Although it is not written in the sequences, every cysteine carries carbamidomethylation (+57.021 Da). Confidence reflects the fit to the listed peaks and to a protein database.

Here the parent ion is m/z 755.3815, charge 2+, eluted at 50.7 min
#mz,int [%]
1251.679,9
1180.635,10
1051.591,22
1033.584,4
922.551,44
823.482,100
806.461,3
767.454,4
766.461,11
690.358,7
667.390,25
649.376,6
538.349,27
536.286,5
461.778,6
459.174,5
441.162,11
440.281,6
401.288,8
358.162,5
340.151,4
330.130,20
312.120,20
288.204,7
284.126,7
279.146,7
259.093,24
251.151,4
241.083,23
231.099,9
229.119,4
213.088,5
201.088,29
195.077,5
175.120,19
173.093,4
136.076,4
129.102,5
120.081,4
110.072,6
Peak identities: y_1 +R = 175.120, y_2 +L = 288.204, y_3 +L = 401.288, y_4 +H = 538.349, y_5 +E = 667.390, y_6 +V = 766.461, y_7 +G = 823.482, y_8 +V = 922.551, y_8²⁺ = 461.778, y_9 +E = 1051.591, y_10 +E = 1180.635, y_11 +A = 1251.679, b_2 +EE = 259.093, b_3 +A = 330.130, b_4 +E = 459.174, y_5-H2O = 649.376, y_7-NH3 = 806.461, y_9-H2O = 1033.584, b_2-H2O = 241.083, b_3-H2O = 312.120, b_4-H2O = 441.162, a_2 = 231.099, internal-EA-CO = 173.093, internal-EA = 201.088, internal-EV = 229.119, internal-HL = 251.151, internal-EEV-H2O = 340.151, internal-EEV = 358.162, H immonium = 110.072
Candidates:
1) EEAEEVGVEHLLR (secure)
Formula: C64H104N18O24
Cleavages seen: 11 of 12
Protein's organism: Homo sapiens
Precursor neutral mass: 1508.748 Da

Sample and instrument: Sample origin: Homo sapiens. The technique used to fragment the peptides was HCD.